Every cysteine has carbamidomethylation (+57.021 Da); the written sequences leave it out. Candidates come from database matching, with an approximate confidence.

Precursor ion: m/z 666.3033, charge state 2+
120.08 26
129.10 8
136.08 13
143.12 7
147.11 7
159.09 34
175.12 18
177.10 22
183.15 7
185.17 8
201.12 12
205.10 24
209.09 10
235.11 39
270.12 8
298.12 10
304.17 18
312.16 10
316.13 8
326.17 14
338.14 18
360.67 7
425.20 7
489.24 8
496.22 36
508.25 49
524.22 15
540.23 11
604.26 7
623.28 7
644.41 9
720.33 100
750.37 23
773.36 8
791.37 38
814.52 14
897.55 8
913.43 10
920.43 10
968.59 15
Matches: {"QPEWAPDFGER": "secure, 99%"}
Modifications: none; Formula: C60H82N16O19; Theoretical neutral mass: 1330.5942 Da; Precursor mass error: -1.6 ppm; Explained intensity: 52%; Backbone bonds with an ion: 6 of 10; Species: Fusobacterium nucleatum
Fragment matches: imm F 120.08, imm W 159.09, y1 175.12, b2-NH3 209.09, int. EW-H2O 298.12, y2 304.17, int. EW 316.13, b3-NH3 338.14, y6^2 360.67, y4 508.25, b4-NH3 524.22, y5 623.28, y6 720.33, y7-H2O 773.36, y7 791.37
Probable second peptide in the scan: GFVIYPIDYDK [z=2] - y1 147.11, b2 205.10, y3 425.20, y4 540.23, y6 750.37, y7 913.43

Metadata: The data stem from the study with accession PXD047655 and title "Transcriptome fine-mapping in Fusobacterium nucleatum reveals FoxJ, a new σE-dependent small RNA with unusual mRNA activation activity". This sample is of Fusobacterium nucleatum subsp. nucleatum ATCC 23726 origin. Experimental condition: strain: ATCC 23726; material: cells; genome: NZ_CP028109.1. The enzyme used for digestion was trypsin. Tandem mass spectra were obtained on Orbitrap Fusion by means of HCD fragmentation.